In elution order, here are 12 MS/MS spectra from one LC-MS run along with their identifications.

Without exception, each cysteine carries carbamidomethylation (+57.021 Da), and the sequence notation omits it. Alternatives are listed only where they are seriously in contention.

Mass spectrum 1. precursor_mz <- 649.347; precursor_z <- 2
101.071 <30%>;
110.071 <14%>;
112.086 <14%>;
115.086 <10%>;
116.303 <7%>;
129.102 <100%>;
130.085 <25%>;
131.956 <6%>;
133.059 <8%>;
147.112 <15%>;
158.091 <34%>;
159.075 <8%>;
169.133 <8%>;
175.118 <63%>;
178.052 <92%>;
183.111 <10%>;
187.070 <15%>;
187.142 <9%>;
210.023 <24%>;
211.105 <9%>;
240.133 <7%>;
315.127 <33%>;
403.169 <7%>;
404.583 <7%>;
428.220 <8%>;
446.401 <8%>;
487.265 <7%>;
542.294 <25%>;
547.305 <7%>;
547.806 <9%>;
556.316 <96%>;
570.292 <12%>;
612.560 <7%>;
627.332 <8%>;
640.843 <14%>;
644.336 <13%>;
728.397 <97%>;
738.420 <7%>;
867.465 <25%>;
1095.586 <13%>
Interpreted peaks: imm(Q) at 101.071, imm(R-NH3) at 112.086, y1-NH3 at 158.091, a2 at 159.075, y1 at 175.118, b2 at 187.070, b3 at 315.127, y10-H2O²⁺ at 547.305, y10-NH3²⁺ at 547.806, y10²⁺ at 556.316, b5 at 570.292, precursor-NH3²⁺ at 640.843, y7 at 728.397, b8 at 867.465
Possible sequences:
#1 ADQVRPVTANAR (confidence 0.90)
Monoisotopic mass: 1296.6898 Da
Matched intensity: 50%
Neutral mass: 1296.679 Da

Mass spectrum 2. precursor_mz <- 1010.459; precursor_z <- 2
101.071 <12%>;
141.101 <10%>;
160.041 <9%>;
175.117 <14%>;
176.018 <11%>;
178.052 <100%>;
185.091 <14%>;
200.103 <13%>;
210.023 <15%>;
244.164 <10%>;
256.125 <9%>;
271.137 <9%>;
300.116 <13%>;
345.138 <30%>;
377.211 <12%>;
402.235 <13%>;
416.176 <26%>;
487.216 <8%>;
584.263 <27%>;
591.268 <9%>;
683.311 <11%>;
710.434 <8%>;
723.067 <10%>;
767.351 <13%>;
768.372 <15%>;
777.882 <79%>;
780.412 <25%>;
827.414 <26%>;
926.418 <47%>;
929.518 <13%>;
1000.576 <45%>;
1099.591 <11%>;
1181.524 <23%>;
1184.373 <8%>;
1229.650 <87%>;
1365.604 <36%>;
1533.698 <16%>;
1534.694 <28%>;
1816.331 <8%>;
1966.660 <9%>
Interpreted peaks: imm(Q) at 101.071, y1 at 175.117, internal APS at 256.125, internal QAA at 271.137, b3 at 345.138, y3 at 377.211, b4 at 416.176, b5 at 487.216, b6 at 584.263, y11²⁺ at 591.268, y13²⁺ at 683.311, y15²⁺ at 767.351, y8 at 926.418, y11 at 1181.524, b15 at 1365.604, y15 at 1533.698, y15 13C at 1534.694
Possible sequences:
#1 SEQAAPAPSPSAPSSYDTTR (confidence 0.99)
Monoisotopic mass: 2018.9181 Da
Matched intensity: 37%
Neutral mass: 2018.903 Da

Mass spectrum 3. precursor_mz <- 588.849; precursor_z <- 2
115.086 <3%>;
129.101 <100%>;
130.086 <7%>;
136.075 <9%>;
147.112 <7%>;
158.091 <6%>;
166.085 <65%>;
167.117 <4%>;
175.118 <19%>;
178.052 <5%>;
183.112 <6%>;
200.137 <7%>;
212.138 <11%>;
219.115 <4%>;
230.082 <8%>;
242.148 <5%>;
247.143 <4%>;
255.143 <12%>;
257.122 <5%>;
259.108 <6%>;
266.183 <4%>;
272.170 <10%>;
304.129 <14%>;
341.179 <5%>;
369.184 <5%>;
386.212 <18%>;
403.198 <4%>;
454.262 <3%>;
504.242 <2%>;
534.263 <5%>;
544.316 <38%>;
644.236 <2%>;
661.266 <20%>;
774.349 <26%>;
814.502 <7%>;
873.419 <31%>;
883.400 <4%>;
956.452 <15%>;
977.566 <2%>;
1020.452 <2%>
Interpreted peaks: y1-H2O at 129.101, y1-NH3 at 130.086, imm(Y) at 136.075, y1 at 147.112, b2-NH3 at 183.112, b2 at 200.137, y7 at 814.502, y8 at 977.566
Possible sequences:
#1 KAYPDKITIK (confidence 0.90)
Monoisotopic mass: 1175.6914 Da
Matched intensity: 28%
Neutral mass: 1175.683 Da

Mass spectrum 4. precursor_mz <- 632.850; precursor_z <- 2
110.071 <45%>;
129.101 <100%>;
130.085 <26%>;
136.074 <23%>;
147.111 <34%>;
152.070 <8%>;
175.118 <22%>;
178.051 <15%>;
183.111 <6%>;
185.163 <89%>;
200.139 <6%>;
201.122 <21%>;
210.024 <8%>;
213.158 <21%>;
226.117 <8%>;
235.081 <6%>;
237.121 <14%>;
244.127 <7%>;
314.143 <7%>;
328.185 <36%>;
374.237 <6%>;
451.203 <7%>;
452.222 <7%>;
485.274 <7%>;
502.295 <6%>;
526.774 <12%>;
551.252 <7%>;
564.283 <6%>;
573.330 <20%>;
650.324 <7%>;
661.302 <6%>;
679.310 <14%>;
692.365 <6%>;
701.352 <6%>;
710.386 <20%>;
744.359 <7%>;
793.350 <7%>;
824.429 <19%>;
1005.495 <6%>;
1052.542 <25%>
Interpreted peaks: imm(H) at 110.071, y1-H2O at 129.101, y1-NH3 at 130.085, y1 at 147.111, a2 at 185.163, b2 at 213.158, internal AQN at 314.143, b3 at 328.185, y3 at 374.237, internal NHAQ at 451.203, y4-NH3 at 485.274, y4 at 502.295, y9²⁺ at 526.774, y5 at 573.330, b6 at 692.365, y6 at 710.386, y7 at 824.429, b9 at 1005.495, y9 at 1052.542
Possible sequences:
#1 LVDLNHAQNIK (confidence 0.99)
Monoisotopic mass: 1263.6935 Da
Matched intensity: 70%
Neutral mass: 1263.685 Da

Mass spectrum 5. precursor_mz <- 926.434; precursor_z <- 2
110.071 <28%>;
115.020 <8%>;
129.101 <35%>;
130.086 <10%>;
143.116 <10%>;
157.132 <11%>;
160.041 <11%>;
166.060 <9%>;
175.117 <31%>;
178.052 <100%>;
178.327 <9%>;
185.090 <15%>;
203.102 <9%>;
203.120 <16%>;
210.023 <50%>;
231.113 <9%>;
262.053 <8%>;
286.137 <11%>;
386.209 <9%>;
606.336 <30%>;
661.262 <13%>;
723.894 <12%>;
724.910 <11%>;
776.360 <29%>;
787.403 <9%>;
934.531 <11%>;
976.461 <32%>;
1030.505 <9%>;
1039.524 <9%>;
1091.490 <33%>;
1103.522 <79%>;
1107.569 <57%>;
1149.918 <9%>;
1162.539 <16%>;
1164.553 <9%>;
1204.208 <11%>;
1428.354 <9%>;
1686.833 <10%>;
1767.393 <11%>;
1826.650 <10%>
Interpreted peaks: y1 at 175.117, b2-H2O at 185.090, b2 at 203.102, internal LGD at 286.137, y7 at 776.360, y9 at 976.461, y10 at 1091.490, y11 at 1162.539
Possible sequences:
#1 TTLGDTTADSLTANNNSR (confidence 0.90)
Monoisotopic mass: 1850.8606 Da
Matched intensity: 22%
Neutral mass: 1850.853 Da

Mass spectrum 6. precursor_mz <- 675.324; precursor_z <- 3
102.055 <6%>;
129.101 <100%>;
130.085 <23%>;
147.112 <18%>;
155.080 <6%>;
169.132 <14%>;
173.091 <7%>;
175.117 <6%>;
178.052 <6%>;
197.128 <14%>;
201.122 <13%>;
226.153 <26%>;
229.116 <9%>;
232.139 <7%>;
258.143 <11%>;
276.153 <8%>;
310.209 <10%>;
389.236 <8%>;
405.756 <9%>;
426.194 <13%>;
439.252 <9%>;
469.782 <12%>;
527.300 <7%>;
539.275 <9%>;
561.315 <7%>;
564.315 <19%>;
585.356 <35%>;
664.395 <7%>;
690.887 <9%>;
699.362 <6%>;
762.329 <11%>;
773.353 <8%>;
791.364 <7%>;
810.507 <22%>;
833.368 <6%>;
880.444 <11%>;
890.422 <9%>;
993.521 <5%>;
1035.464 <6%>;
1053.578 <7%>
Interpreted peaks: imm(E) at 102.055, y1 at 175.117, y2 at 232.139, y7 at 762.329, b7-H2O at 773.353, b7 at 791.364, y8 at 833.368, y10 at 1035.464
Possible sequences:
#1 TRGM[+15.9949]DITVVTTATNDAEGR (confidence 0.90)
Monoisotopic mass: 2022.9640 Da
Matched intensity: 11%
Neutral mass: 2022.950 Da

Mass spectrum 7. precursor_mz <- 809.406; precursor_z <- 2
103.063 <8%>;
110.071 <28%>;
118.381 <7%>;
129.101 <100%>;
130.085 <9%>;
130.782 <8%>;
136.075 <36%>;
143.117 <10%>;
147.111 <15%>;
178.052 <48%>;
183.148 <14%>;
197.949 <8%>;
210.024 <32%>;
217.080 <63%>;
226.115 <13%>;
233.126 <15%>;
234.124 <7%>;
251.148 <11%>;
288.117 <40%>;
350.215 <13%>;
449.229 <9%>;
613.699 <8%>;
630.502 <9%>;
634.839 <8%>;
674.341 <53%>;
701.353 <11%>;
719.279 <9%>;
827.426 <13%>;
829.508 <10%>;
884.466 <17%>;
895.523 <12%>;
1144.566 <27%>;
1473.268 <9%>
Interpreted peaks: y1-H2O at 129.101, y1-NH3 at 130.085, imm(Y) at 136.075, y1 at 147.111, b2 at 217.080, b3 at 288.117, y4 at 449.229, y6 at 674.341, y8 at 884.466
Possible sequences:
#1 TDAVSPYPLPQSTNK (confidence 0.90)
Monoisotopic mass: 1616.8046 Da
Matched intensity: 50%
Neutral mass: 1616.797 Da

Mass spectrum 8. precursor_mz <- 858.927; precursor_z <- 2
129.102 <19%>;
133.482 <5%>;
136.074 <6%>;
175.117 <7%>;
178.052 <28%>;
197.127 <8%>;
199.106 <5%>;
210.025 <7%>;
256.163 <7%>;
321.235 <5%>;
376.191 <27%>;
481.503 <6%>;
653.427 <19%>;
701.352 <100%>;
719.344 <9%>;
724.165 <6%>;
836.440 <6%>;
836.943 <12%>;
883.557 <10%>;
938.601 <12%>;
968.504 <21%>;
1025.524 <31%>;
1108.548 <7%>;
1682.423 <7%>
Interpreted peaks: y1 at 175.117, b3 at 256.163, y3 at 376.191, y6 at 701.352, y9 at 968.504, y10 at 1025.524
Possible sequences:
#1 AALSTTM[+15.9949]GPGIPLDSNR (confidence 0.90)
Monoisotopic mass: 1715.8512 Da
Matched intensity: 53%
Neutral mass: 1715.839 Da

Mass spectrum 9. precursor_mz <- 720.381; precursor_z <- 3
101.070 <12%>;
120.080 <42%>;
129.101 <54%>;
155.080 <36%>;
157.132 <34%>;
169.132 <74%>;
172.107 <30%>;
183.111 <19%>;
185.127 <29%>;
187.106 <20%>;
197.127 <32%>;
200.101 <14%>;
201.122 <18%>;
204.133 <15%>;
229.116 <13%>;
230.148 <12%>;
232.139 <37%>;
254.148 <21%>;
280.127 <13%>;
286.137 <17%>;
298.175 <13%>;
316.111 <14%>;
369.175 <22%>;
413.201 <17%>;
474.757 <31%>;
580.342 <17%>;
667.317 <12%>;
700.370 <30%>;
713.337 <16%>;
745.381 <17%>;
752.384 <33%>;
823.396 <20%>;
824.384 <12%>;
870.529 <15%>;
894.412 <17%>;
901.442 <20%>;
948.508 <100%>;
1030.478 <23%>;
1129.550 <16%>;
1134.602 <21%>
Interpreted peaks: a1 at 101.070, imm(F) at 120.080, y1-H2O at 129.101, a2 at 172.107, y2-NH3 at 187.106, b2 at 200.101, y2 at 204.133, internal PVG at 254.148, b3-NH3 at 280.127, internal PVT at 298.175, internal PVGD at 369.175, internal PVTD at 413.201, y9²⁺ at 474.757, y5 at 580.342, b7 at 713.337, y7 at 752.384, b9-H2O at 823.396, y9 at 948.508, y11 at 1134.602
Possible sequences:
#1 QAPVTDTGAAISVPVGDFTKGK (confidence 0.90)
Monoisotopic mass: 2158.1270 Da
Matched intensity: 51%
Neutral mass: 2158.121 Da
Further peaks fit a co-eluting peptide: LAEDVADLGFVESNPKQDGR [z=3] - b2 at 185.127, y2 at 232.139, y6 at 700.370, y8 at 901.442, y9 at 1030.478, y10 at 1129.550

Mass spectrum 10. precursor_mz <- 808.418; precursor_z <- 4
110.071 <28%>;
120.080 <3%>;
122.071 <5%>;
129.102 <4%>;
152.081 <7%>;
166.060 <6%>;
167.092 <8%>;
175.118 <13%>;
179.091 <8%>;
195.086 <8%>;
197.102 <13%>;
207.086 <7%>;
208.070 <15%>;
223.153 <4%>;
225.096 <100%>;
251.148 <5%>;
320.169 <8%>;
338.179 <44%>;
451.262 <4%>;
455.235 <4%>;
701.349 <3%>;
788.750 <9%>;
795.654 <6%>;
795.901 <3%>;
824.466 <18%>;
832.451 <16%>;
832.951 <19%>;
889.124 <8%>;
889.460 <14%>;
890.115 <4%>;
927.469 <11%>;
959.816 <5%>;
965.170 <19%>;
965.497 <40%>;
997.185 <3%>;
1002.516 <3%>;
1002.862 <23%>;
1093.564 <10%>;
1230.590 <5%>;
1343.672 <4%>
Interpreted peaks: imm(H) at 110.071, imm(F) at 120.080, y1 at 175.118, a2 at 197.102, b2-H2O at 207.086, internal HL-CO at 223.153, b2 at 225.096, internal HL at 251.148, b3-H2O at 320.169, b3 at 338.179, b4 at 451.262, y22³⁺ at 788.750, y7 at 824.466, y15²⁺ at 832.451, y15²⁺ 13C at 832.951, y25³⁺ at 889.124, y25³⁺ 13C at 889.460, y26³⁺ at 927.469, y27³⁺ at 965.170, y27³⁺ 13C at 965.497, y18-H2O²⁺ at 1002.516, y28³⁺ at 1002.862, y10 at 1093.564
Possible sequences:
#1 SHLLDSVDAASLRSDVPAFRPGDTVNVHVR (confidence 0.90)
Monoisotopic mass: 3229.6592 Da
Matched intensity: 81%
Neutral mass: 3229.643 Da

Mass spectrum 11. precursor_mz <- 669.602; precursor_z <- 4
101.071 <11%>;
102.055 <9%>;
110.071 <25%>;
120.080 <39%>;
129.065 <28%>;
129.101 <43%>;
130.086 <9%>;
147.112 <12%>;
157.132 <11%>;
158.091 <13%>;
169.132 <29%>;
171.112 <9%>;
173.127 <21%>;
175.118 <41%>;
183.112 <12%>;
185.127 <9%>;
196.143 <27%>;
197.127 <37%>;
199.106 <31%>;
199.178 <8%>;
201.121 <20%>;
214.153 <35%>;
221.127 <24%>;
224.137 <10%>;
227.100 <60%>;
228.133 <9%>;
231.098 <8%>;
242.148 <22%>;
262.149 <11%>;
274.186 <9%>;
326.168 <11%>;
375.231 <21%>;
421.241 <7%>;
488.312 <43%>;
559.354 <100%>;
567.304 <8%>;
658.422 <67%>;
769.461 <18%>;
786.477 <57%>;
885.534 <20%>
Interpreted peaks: a1 at 101.071, imm(E) at 102.055, imm(F) at 120.080, internal AL-CO at 157.132, y1-NH3 at 158.091, internal VA at 171.112, internal LS-CO at 173.127, y1 at 175.118, internal LS-H2O at 183.112, internal AL at 185.127, internal PE-CO at 199.106, internal LS at 201.121, a2 at 214.153, b2-H2O at 224.137, internal PE at 227.100, internal VQ at 228.133, internal TE at 231.098, b2 at 242.148, y2 at 262.149, internal PEV at 326.168, y3 at 375.231, y4 at 488.312, y5 at 559.354, b5-H2O at 567.304, y6 at 658.422, y7-NH3 at 769.461, y7 at 786.477, y8 at 885.534
Possible sequences:
#1 QIITEFGTKEGDTGSPEVQVALLSR (confidence 0.90)
Monoisotopic mass: 2674.3814 Da
Matched intensity: 74%
Neutral mass: 2674.379 Da

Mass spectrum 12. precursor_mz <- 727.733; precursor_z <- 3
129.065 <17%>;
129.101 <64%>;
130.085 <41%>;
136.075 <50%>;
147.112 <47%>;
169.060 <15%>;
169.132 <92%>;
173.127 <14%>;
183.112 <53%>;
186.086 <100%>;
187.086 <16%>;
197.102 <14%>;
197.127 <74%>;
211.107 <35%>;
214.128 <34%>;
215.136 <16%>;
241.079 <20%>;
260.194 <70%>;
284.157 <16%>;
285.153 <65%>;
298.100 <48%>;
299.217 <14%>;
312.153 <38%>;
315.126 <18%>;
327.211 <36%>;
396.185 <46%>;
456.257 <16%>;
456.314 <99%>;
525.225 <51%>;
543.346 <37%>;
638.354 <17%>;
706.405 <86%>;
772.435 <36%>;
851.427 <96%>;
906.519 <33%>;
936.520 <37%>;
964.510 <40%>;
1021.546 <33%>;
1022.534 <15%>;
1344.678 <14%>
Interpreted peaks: y1-H2O at 129.101, y1-NH3 at 130.085, imm(Y) at 136.075, y1 at 147.112, internal PV-CO at 169.132, a2 at 183.112, internal GQ at 186.086, internal PV at 197.127, b2 at 211.107, internal GR at 214.128, y2 at 260.194, internal SPV at 284.157, internal VGQ at 285.153, internal PVD at 312.153, internal GQE at 315.126, internal IGR at 327.211, b4 at 396.185, y4 at 456.314, b5 at 525.225, y5 at 543.346, y6 at 706.405, y14²⁺ at 772.435, b8 at 851.427, y8 at 906.519, a9 at 936.520, b9 at 964.510, y9 at 1021.546, b13-H2O at 1344.678
Possible sequences:
#1 [-17.0265]-QVGQEIGRIPVDSIYSPVLK (confidence 0.99)
Monoisotopic mass: 2180.1841 Da
Matched intensity: 87%
Neutral mass: 2180.177 Da

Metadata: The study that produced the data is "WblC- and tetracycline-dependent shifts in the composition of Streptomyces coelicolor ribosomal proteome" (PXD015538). Sample organism: Streptomyces coelicolor A3(2). YEME cultures treated with 0.25 µg/ml tetracycline for 2 h; 70S ribosomes purified by sucrose gradient, urea denatured, reduced, alkylated, trypsin digested, C18 cleaned; nanoLC C18 100 min gradient, Q Exactive HCD, label-free quantification in MaxQuant. Conditions of this sample: strain: A3(2); material: 70S ribosome fraction; genotype: wblC deletion mutant; treatment: tetracycline; dose: 0.25 µg/ml; time: 2 h. Digestion was done with trypsin. Instrument = Q Exactive; fragmentation = HCD.